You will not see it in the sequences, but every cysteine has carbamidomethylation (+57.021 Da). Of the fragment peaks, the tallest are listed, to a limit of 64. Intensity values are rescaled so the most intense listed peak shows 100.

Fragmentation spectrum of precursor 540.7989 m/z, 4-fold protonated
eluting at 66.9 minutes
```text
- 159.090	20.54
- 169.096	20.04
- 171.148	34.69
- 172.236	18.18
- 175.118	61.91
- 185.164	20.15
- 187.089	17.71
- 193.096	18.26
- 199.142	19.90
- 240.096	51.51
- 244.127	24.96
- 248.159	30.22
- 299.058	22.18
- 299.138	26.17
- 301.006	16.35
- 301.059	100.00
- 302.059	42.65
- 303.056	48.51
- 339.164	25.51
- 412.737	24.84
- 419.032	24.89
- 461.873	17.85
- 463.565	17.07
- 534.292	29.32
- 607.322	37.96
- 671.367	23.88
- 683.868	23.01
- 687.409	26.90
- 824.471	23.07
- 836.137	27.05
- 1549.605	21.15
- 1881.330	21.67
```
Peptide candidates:
1. [Gln->pyro-Glu]-QQVVDKIESVNLHGVLKDR	90%
Modified residues: cyclisation to pyroglutamate on the N-terminus
Formula: C94H158N28O30
Calculated monoisotopic mass: 2159.1699 Da
Precursor mass error: -1.6 ppm
Bond coverage: 6 of 18
Species: Nitrospira moscoviensis
Precursor neutral mass: 2159.166 Da
Order taken from the database: Q1-Q2, V4-I7, E8-L12, G14-D18
Interpreted peaks: 175.118: y1; 240.096: b2; 687.409: y6; 339.164: b3; 412.737: y7++; 824.471: y7; 683.868: y12++

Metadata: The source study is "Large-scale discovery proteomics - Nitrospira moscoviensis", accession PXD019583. The sample was taken from Nitrospira moscoviensis. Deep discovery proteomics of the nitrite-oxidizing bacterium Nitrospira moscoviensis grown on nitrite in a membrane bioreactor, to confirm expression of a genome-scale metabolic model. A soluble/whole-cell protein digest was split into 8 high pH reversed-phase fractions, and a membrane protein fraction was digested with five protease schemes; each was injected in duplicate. Recorded for this sample: run type: fraction series; strain: M-1; genome: NZ_CP011801.1; material: cells; medium: NOB mineral salts medium with nitrite; setting: membrane bioreactor, steady state; extract: soluble protein fraction, high pH reversed-phase fractionated; fraction: high pH fraction 5. Digested with trypsin. For these measurements the instrument was Q Exactive.